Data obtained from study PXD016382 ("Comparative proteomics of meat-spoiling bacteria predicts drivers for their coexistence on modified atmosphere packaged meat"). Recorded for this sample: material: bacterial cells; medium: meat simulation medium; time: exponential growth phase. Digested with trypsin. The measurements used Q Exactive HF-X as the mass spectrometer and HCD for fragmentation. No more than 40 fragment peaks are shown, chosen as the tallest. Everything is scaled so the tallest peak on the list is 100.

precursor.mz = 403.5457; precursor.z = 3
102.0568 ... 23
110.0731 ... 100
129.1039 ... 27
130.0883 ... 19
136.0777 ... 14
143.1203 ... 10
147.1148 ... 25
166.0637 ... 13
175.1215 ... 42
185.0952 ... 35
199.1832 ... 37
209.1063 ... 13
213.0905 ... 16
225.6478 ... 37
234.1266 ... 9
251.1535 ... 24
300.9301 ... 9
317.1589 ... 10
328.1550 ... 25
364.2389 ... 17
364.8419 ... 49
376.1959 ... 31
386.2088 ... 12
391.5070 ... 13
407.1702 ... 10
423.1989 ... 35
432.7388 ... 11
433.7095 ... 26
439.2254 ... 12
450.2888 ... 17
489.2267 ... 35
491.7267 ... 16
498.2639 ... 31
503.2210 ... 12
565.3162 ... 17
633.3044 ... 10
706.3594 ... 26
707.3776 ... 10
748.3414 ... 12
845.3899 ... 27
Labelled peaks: y1 +K (147.1148), y3 +YE (439.2254), y5 +GH (633.3044), y5 2+ (317.1589), y6 +D (748.3414), y7 +P (845.3899), y7 2+ (423.1989), y8 2+ +H (491.7267), y8 3+ (328.1550), b3 +LLH (364.2389), y1-H2O (129.1039), y1-NH3 (130.0883), a2 (199.1832), int(HPDG) (407.1702), imm(E) (102.0568), imm(H) (110.0731), imm(Y) (136.0777)
Proposed peptides:
* LLHPDGHYEK (very high, 99%)
Calculated mass: 1207.5986 Da
Precursor mass error: +13.8 ppm
Bond coverage: 6 of 9
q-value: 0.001
Protein: Cupin domain-containing protein (RAK27_03940, A0AAW9JYM2)
Residues: 81-90
Species: Carnobacterium maltaromaticum
Observed mass: 1207.615 Da
Peptide ends: one end was not made by the enzyme